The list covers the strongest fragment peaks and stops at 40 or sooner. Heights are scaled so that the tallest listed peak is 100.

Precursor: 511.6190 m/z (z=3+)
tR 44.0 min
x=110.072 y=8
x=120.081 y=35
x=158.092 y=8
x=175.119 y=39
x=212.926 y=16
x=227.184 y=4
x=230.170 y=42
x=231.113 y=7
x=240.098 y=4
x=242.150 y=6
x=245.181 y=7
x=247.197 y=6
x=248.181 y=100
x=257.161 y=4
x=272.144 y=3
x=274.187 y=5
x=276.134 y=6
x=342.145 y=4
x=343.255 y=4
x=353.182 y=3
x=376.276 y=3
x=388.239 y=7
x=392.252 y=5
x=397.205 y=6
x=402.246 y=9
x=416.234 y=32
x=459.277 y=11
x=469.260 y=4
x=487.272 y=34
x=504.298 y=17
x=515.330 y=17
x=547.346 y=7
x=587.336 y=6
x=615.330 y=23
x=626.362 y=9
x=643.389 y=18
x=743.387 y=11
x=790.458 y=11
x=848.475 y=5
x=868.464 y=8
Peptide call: (tmt)-GEAQQFQLQVR
ID confidence: 0.99
Modifications: a TMT 6/10/11-plex tag on the N-terminus
Formula: C64[13C]4H110N19[15N]O20
Monoisotopic mass: 1531.8310 Da
Precursor error: +2.7 ppm
Cleavages seen: 9 of 10
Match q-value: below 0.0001
Protein match: Uncharacterized protein (Synpcc7942_2006, Q31LN3)
Protein positions: 130-140
Protein's organism: Synechococcus elongatus
Measured neutral mass: 1531.835 Da
Order not fixed by the main ion series: G1-E2
Explained peaks:
120.081  imm. F
158.092  y(1)-NH3
175.119  y(1)
230.170  cleaved tag
242.150  int(QL)
257.161  y(2)-NH3
274.187  y(2)
276.134  int(QF)
388.239  a(2)
402.246  y(3)
416.234  b(2)
459.277  a(3)
469.260  b(3)-H2O
487.272  b(3)
515.330  y(4)
587.336  a(4)
615.330  b(4)
626.362  y(5)-NH3
643.389  y(5)
743.387  b(5)
790.458  y(6)

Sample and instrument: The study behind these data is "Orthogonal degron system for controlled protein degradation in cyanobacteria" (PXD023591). The sample originates from Synechococcus elongatus PCC 7942 = FACHB-805. Sample conditions: strain: PCC 7942; method: TMT labelling, nanoLC-MS/MS Q Exactive HF-X, HCD DDA; mixed conditions: uninduced, 2 h induced, 4 h induced degron system (3 replicates each). The proteins underwent trypsin digestion.